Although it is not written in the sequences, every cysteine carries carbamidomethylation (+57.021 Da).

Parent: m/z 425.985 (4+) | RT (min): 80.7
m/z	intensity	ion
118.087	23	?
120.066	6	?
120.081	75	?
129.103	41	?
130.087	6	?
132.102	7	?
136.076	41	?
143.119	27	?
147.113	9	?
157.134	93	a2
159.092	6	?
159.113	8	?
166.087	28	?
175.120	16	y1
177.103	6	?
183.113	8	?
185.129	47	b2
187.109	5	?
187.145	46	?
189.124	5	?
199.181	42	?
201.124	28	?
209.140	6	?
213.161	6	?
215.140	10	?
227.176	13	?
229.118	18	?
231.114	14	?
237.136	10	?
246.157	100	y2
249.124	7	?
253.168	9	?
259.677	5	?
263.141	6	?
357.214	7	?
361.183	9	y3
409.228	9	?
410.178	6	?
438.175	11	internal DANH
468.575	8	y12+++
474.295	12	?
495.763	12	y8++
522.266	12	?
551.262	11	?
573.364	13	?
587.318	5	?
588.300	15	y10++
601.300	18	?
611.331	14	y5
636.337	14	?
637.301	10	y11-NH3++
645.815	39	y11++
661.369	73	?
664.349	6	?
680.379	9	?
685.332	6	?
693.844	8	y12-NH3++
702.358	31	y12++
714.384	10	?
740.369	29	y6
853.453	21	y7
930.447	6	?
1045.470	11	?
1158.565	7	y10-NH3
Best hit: IALLDANHIEHIDAR [firm]
Mods: none
Formula: C74H121N23O23
Explained intensity: 38%
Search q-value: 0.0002
Organism: Nematostella vectensis

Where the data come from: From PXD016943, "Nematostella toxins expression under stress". Taxonomy: Nematostella vectensis. Experimental condition: material: whole polyps (3 females pooled); strain: North Carolina population; treatment: control (20 °C, normal conditions). The sample was digested using trypsin. Mass spectrometer Q Exactive, fragmentation HCD.